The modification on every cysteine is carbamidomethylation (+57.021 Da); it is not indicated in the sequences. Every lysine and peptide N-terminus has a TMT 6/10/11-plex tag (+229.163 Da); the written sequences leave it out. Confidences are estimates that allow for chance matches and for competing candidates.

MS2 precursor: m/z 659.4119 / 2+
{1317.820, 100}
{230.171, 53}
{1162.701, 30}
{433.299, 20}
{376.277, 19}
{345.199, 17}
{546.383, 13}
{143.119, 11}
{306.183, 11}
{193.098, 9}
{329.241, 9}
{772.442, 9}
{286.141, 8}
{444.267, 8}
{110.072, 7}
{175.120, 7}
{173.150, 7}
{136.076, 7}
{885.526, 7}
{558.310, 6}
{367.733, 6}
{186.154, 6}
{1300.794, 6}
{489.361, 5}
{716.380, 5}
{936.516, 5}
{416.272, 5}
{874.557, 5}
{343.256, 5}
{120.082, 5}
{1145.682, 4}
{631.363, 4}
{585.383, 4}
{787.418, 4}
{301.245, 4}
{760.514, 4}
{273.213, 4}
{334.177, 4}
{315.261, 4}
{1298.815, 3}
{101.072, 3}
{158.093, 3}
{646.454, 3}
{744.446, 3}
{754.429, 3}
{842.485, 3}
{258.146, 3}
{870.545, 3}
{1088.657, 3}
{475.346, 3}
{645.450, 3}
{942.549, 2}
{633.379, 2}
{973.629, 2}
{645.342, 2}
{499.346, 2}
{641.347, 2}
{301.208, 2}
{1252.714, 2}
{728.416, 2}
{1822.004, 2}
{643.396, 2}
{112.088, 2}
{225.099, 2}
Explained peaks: 376.277 [y1 +K]; 433.299 [y2 +G]; 546.383 [y3 +I]; 760.514 [y5 +TI]; 874.557 [y6 +N]; 973.629 [y7 +V]; 345.199 [b1 +D]; 444.267 [b2 +V]; 558.310 [b3 +N]; 772.442 [b5 +TI]; 885.526 [b6 +I]; 942.549 [b7 +G]; 641.347 [b4-H2O]; 754.429 [b5-H2O]; 416.272 [a2]; 744.446 [a5]; 1317.820 [prec]; 230.171 [tag ion]
Proposed peptides:
#1 DVNTIIGK | very strong
Formula: C53[13C]8H106N12[15N]2O17 | Error: +1.7 ppm | Share of listed intensity explained: 55% | Bonds covered: 6 of 7 | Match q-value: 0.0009 | Source protein: ABC-type transporter, periplasmic component: HAAT family (livK3, Q0JZN4) | Protein positions: 342-349 | Organism: Cupriavidus necator | Precursor neutral mass: 1316.809 Da | Order not shown by the fragments: T4-I5

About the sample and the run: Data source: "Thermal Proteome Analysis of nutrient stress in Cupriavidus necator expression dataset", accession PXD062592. Sample organism: Cupriavidus necator H16. Sample details: strain: H16; material: cells. The peptides result from digestion with trypsin. Which instrument? Q Exactive. Where isotope peaks gave a fragment's charge, it was converted to its singly charged m/z.